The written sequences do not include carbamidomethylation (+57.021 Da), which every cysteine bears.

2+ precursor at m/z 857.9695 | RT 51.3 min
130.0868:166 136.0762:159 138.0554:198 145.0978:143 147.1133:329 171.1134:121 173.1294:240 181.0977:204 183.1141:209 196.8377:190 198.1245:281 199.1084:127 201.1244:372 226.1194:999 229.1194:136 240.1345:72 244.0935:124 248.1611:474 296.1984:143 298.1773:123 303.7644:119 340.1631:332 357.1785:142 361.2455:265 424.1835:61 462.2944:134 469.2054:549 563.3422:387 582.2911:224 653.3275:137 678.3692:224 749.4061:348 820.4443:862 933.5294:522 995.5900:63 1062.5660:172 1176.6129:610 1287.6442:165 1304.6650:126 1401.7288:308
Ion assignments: 147.1133 [y1 +K], 248.1611 [y2 +T], 361.2455 [y3 +L], 462.2944 [y4 +T], 563.3422 [y5 +T], 678.3692 [y6 +D], 749.4061 [y7 +A], 820.4443 [y8 +A], 933.5294 [y9 +I], 1062.5660 [y10 +E], 1176.6129 [y11 +N], 1304.6650 [y12 +Q], 1401.7288 [y13 +P], 201.1244 [b2 +LS], 130.0868 [y1-NH3], 1287.6442 [y12-NH3], 183.1141 [b2-H2O], 296.1984 [b3-H2O], 173.1294 [a2], 198.1245 [int. PQ-CO], 226.1194 [int. PQ], 244.0935 [int. NE], 298.1773 [int. SLP], 340.1631 [int. PQN], 357.1785 [int. NEI], 469.2054 [int. PQNE], 582.2911 [int. PQNEI], 653.3275 [int. PQNEIA]
Call: LSLPQNEIAADTTLTK (0.99)
Elemental formula: C74H127N19O27 | Theoretical neutral mass: 1713.9149 Da | Share of listed intensity explained: 85% | Bonds covered: 14 of 15 | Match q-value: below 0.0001 | From protein: Echinoderm microtubule-associated protein-like 4 (EML4, A0A9L0RAN3) | Location: 900-915 | Stretches of unproven order: L1-S2

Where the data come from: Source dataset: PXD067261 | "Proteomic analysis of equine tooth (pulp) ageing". Biological source: Equus caballus. Sample conditions: material: dental pulp of cheek tooth; extract: guanidine hydrochloride extract. Protease for the digest: trypsin. The mass spectrometer used for acquisition was Q Exactive HF.